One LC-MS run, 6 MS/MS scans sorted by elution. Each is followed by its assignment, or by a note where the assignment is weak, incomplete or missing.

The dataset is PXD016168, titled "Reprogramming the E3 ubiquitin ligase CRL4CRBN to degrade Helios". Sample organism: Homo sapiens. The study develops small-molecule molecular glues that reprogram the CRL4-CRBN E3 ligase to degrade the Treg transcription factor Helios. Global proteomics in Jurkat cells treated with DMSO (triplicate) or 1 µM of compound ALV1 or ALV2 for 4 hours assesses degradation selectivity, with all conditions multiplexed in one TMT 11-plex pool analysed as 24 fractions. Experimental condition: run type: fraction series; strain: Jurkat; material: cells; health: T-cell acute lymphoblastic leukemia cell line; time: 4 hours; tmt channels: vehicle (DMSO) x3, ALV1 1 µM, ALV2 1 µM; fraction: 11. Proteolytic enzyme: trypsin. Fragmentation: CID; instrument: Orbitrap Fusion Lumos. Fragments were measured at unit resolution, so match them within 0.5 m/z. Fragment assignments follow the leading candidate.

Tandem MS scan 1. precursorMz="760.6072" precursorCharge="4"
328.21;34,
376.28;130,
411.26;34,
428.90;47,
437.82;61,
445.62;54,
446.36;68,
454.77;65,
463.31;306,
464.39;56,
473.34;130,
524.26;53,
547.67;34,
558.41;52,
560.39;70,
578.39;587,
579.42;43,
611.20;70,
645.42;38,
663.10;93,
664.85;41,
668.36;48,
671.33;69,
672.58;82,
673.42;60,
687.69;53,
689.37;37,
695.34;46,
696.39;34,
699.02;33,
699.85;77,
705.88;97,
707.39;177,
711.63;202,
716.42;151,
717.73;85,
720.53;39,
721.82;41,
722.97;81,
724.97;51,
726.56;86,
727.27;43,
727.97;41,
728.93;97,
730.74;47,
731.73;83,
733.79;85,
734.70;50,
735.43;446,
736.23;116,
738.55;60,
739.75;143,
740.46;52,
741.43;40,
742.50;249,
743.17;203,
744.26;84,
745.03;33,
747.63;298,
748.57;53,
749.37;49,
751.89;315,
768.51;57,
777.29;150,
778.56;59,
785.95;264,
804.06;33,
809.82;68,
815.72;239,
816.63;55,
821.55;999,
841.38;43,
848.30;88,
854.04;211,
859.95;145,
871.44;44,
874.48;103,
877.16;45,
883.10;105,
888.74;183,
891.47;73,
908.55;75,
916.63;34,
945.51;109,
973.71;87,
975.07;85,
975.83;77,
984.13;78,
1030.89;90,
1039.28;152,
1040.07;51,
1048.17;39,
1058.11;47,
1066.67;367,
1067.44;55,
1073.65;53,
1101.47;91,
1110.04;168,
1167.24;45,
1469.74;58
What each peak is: y1+ (376.28); y2+ (463.31); y3+ (578.39); y4+ (707.39); y5+ (821.55); y5++ (411.26); y6+ (908.55); y6++ (454.77); y12++ (785.95); y16++ (984.13); y17++ (1048.17); y18+++ (722.97); b3+ (558.41); b7+ (874.48); b8+ (945.51); b8++ (473.34); b9+ (1073.65); b12++ (671.33); b13+ (1469.74); b13++ (735.43); b15++ (848.30); b16++ (916.63); b17++ (973.71); b19++ (1066.67); b20++ (1110.04); y3-H2O+ (560.39); y4-H2O+ (689.37); y6-NH3+ (891.47); y16-H2O++ (975.07); b6-NH3+ (742.50); b13-H2O++ (726.56); b20-NH3++ or b20-H2O++ (1101.47); y2+ iso1 (464.39); y3+ iso1 (579.42)
Top candidate: [+229.1629]-TLNGGSDAQD[-18.0106]GNQPQHNGESNEDSK[+229.1629] (0.85)
Modified residues: a TMT 6/10/11-plex tag on the N-terminus, dehydration on D10 and a TMT 6/10/11-plex tag on K25 | Elemental formula: C116[13C]8H193N37[15N]2O50 | Protein's organism: Homo sapiens

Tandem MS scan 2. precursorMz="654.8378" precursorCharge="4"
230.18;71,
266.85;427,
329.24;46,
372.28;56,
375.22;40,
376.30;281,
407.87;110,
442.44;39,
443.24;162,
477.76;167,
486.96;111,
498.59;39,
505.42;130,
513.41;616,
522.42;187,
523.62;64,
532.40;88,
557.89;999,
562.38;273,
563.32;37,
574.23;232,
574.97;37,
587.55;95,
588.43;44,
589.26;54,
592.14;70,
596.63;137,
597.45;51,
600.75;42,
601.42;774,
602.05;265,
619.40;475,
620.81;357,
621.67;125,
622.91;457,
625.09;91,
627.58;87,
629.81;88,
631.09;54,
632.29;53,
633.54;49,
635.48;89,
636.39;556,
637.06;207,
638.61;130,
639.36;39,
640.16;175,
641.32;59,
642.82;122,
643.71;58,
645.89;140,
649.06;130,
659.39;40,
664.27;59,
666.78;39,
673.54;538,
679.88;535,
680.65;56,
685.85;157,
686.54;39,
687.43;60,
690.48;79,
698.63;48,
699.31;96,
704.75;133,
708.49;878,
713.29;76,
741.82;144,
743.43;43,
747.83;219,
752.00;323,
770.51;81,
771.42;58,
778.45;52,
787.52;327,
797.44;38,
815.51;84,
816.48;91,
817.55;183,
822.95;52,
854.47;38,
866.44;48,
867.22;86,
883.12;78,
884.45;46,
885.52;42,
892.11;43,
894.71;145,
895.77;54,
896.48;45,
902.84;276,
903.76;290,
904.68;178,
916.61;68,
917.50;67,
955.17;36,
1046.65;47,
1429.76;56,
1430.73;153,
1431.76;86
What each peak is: y1+ (376.30); y2+ (505.42); y3+ (562.38); y4+ (619.40); y5+ (690.48); y12++ (636.39); y13++ (679.88); y14++ (708.49); y15++ (752.00); y16++ (787.52); y17++ (822.95); y18++ (866.44); b2+ (372.28); b3+ (443.24); b7+ (743.43); b8++ (407.87); b10++ (486.96); b12++ (557.89); b14++ (629.81); b15++ (673.54); b20++ (892.11); y7-H2O+ (816.48); y7-NH3+ (817.55); b14-H2O++ (620.81); b5+ or b13++ (601.42); y3+ iso1 (563.32)
Top candidate: [+229.1629]-AAAASAAAASAASGSPGPGEGSAGGEK[+229.1629] (0.99)
Modified residues: a TMT 6/10/11-plex tag on the N-terminus and a TMT 6/10/11-plex tag on K27 | Elemental formula: C102[13C]8H180N30[15N]2O41 | Protein's organism: Homo sapiens | Cleavage: one end was not made by the enzyme

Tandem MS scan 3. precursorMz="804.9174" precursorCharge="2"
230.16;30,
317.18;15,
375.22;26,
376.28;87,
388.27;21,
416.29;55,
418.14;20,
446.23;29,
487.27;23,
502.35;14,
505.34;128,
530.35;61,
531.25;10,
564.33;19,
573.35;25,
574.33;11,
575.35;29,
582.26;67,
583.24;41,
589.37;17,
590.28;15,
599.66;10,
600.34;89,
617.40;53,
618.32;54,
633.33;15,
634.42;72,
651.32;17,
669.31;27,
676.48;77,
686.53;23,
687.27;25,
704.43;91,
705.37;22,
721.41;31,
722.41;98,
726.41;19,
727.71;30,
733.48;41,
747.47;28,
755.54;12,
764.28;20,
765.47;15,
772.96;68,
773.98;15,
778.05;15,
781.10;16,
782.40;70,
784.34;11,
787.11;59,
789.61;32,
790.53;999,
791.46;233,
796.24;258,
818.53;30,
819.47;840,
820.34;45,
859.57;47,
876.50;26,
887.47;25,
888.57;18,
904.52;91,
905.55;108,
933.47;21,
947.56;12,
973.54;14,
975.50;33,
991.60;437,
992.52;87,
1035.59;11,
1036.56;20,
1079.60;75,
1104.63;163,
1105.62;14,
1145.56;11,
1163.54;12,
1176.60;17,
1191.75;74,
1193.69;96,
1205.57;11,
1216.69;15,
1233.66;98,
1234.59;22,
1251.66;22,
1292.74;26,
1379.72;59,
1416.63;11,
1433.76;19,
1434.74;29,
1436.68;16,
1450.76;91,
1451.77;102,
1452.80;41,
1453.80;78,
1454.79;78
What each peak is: y1+ (376.28); y2+ (505.34); y3+ (634.42); y4+ (733.48); y5+ (790.53); y6+ (905.55); y8+ (1079.60); y9+ (1193.69); b1+ (416.29); b2+ (530.35); b4+ (704.43); b5+ (819.47); b6+ (876.50); b8+ (1104.63); b9+ (1233.66); y6-H2O+ (887.47); b3-NH3+ (600.34); b4-H2O+ (686.53); b6-NH3+ (859.57); a1+ (388.27); a4+ (676.48); precursor-H2O++ (796.24); b2+ iso1 (531.25); b4+ iso1 (705.37); y5+ iso1 (791.46); b5+ iso1 (820.34); b8+ iso1 (1105.62); b9+ iso1 (1234.59)
Top candidate: [+229.1629]-WNSSN[+0.9840]GVEEK[+229.1629] (0.95)
Modified residues: a TMT 6/10/11-plex tag on the N-terminus, deamidation on N5 and a TMT 6/10/11-plex tag on K10 | Elemental formula: C64[13C]8H111N15[15N]2O24 | Protein's organism: Homo sapiens

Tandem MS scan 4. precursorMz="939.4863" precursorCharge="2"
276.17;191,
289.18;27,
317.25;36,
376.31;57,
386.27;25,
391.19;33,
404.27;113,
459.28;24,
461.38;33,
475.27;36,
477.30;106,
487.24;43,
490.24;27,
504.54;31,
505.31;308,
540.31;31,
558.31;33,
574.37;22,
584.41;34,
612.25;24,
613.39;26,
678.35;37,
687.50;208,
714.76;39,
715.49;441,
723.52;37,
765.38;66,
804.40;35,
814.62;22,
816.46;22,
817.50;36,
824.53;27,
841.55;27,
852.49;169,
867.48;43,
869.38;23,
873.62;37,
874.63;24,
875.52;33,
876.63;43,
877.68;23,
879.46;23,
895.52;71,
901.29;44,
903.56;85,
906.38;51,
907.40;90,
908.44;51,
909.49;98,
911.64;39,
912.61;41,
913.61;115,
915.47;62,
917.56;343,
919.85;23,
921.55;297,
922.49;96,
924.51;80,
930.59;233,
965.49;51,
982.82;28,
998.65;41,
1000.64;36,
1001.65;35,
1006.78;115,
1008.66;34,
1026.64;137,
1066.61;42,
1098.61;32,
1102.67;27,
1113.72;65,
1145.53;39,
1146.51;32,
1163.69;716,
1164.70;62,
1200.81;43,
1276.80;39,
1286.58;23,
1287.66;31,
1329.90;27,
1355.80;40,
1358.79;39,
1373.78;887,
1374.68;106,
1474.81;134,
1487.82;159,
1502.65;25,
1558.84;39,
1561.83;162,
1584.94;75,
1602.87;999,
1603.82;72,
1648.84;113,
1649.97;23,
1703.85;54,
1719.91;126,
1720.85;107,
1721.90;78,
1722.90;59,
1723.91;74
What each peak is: y2+ (276.17); y3+ (391.19); y6+ (678.35); y7+ (765.38); y8+ (852.49); y9+ (965.49); y10+ (1066.61); y11+ (1163.69); y12+ (1276.80); y13+ (1373.78); y14+ (1474.81); y15+ (1561.83); b1+ (317.25); b2+ (404.27); b3+ (505.31); b5+ (715.49); b7+ (913.61); b8+ (1026.64); b9+ (1113.72); b10+ (1200.81); b11+ (1287.66); b12+ (1358.79); b13+ (1487.82); b14+ (1602.87); b15+ (1703.85); y11-H2O+ (1145.53); y13-H2O+ (1355.80); b2-H2O+ (386.27); b3-H2O+ (487.24); b4-H2O+ (584.41); b7-H2O+ (895.52); b8-H2O+ (1008.66); b14-H2O+ (1584.94); a1+ (289.18); a2+ (376.31); a3+ (477.30); a8+ (998.65); a5+ or y13++ (687.50); precursor-H2O++ (930.59); y11+ iso1 (1164.70); y13+ iso1 (1374.68); b14+ iso1 (1603.82)
Top candidate: [+229.1629]-SSTPLPTISSSAEN[+0.9840]TR (0.99)
Modified residues: a TMT 6/10/11-plex tag on the N-terminus and deamidation on N14 | Elemental formula: C75[13C]4H133N20[15N]O31 | Protein's organism: Homo sapiens

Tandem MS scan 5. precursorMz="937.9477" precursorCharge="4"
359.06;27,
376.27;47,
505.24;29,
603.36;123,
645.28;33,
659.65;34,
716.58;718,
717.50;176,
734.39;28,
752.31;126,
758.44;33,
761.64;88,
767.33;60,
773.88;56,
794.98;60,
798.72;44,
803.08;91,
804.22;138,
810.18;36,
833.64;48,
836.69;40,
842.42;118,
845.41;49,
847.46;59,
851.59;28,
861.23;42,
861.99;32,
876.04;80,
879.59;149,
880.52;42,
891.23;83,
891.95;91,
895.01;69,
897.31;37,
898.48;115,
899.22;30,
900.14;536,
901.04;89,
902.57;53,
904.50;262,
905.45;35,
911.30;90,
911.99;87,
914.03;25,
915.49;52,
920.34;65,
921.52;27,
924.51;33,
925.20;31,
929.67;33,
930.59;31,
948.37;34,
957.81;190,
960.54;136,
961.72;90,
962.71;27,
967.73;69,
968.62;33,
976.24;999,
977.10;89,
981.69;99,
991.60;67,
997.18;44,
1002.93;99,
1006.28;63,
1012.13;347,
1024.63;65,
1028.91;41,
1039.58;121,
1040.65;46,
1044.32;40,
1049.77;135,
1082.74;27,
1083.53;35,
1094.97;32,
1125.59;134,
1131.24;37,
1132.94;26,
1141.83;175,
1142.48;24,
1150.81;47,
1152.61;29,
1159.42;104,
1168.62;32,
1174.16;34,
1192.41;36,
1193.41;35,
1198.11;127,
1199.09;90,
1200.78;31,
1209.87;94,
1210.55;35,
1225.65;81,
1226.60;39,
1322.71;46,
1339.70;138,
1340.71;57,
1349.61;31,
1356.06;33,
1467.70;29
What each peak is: y1+ (376.27); y5+ (879.59); y6+ (1039.58); y7+ (1168.62); y8+ (1225.65); y9+ (1339.70); y10+ (1467.70); y11++ (803.08); y13++ (900.14); y18++ (1159.42); y23+++ (1049.77); b3+ (603.36); b5+ (845.41); b6+ (960.54); b11++ (876.04); b13++ (976.24); b14++ (1024.63); b16++ (1141.83); b16+++ (761.64); b17+++ (804.22); b20+++ (904.50); b21+++ (957.81); y9-NH3+ (1322.71); y13-H2O++ (891.23); y22+++ or b22+++ (1012.13); y5+ iso1 (880.52); b6+ iso1 (961.72); y6+ iso1 (1040.65); y8+ iso1 (1226.60); y9+ iso1 (1340.71)
Top candidate: [+229.1629]-EEDLEDK[+229.1629]NN[+0.9840]FGAEPPHQNGEC[+57.0215]YPNEK[+229.1629] (0.60); or [+229.1629]-EEDLEDK[+229.1629]N[+0.9840]NFGAEPPHQNGEC[+57.0215]YPNEK[+229.1629] (0.35)
Same sequence; the site is what is uncertain.
Protein's organism: Homo sapiens

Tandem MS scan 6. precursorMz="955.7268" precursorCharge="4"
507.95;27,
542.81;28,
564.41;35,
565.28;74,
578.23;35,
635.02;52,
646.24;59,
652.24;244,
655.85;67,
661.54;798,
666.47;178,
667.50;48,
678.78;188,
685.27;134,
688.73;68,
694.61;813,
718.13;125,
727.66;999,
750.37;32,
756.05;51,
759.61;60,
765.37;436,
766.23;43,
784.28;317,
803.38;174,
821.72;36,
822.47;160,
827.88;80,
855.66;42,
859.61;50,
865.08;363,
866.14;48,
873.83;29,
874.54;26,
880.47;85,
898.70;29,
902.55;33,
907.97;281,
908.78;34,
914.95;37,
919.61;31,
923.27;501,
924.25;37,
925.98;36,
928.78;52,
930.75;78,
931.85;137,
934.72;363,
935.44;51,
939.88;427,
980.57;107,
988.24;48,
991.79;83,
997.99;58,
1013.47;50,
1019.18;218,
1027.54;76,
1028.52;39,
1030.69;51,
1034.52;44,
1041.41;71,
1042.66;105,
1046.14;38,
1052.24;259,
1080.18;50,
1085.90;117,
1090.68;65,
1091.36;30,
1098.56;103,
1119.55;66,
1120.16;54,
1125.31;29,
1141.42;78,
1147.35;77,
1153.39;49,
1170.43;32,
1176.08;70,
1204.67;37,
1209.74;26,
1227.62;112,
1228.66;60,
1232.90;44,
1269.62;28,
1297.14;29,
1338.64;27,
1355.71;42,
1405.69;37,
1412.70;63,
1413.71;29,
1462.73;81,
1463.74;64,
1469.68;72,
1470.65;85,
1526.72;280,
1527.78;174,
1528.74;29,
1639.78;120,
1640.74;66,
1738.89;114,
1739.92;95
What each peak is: y5+ (565.28); y6+ (666.47); y7+ (765.37); y8+ (880.47); y9+ (1027.54); y10+ (1098.56); y11+ (1227.62); y13+ (1412.70); y14+ (1469.68); y15+ (1526.72); y16+ (1639.78); y17+ (1738.89); y18++ (919.61); b8++ (542.81); b15++ (923.27); b16++ (991.79); b17+++ (694.61); b18++ (1090.68); b18+++ (727.66); b21+++ (803.38); b23+++ (865.08); b24+++ (907.97); b25+++ (931.85); b26++ (1470.65); b26+++ (980.57); b27+++ (1019.18); b28+++ (1052.24); b29+++ (1085.90); b12-H2O++ (718.13); b11++ or y12++ (678.78); b20+++ or b13++ (784.28); b22+++ or y23+++ (822.47); y6+ iso1 (667.50); y7+ iso1 (766.23); y9+ iso1 (1028.52); y11+ iso1 (1228.66); y13+ iso1 (1413.71); y16+ iso1 (1640.74); y17+ iso1 (1739.92)
Top candidate: [+229.1629]-TERPVNSAALSPNYDHVVLGGGQEAM[+15.9949]DVTTTSTR via the M+1 peak (0.60); or [+229.1629]-TERPVNSAALSPN[+0.9840]YDHVVLGGGQEAM[+15.9949]DVTTTSTR (0.25)